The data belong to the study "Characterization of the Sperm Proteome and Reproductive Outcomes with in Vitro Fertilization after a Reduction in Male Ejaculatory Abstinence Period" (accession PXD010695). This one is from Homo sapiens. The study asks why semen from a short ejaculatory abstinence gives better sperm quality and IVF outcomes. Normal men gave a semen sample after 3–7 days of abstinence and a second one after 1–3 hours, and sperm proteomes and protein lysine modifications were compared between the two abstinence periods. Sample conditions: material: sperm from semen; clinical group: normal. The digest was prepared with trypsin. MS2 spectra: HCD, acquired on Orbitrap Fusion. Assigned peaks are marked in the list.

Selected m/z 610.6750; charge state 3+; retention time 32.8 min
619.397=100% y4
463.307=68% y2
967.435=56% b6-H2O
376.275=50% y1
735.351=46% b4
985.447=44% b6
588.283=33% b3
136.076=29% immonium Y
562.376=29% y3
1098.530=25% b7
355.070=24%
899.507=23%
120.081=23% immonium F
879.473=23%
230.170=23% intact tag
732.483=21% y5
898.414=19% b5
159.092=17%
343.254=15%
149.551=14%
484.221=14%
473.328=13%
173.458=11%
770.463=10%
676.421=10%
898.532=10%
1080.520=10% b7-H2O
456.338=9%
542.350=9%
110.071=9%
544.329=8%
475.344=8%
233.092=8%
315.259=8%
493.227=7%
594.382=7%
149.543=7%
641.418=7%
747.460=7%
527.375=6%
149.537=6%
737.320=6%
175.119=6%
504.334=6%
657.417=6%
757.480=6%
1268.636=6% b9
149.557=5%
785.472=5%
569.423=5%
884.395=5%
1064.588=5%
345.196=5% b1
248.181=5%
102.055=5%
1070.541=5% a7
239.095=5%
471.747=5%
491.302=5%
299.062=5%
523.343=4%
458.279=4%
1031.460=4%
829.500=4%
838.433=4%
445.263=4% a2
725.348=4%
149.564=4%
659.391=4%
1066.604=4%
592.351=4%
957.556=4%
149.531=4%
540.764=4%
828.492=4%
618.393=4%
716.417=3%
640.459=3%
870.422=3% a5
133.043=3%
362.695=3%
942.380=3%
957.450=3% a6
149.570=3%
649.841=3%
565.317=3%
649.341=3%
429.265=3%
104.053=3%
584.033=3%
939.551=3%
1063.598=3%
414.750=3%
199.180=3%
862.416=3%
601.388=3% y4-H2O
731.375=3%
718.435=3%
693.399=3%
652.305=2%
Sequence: (tmt)-DQDFYSLLGVSK(tmt)
Chance of being right: 0.99
PTMs: a TMT 6/10/11-plex tag on the N-terminus and a TMT 6/10/11-plex tag on K12 | Elemental formula: C78[13C]8H134N16[15N]2O25 | Precursor mass error: +3.0 ppm | Explained intensity: 55% | Backbone bonds with an ion: 10 of 11 | Source protein: DnaJ homolog subfamily C member 10 (DNAJC10, Q8IXB1) | Location: 33-44 | Species: Homo sapiens | Neutral mass: 1829.003 Da | Specificity: one end was not made by the enzyme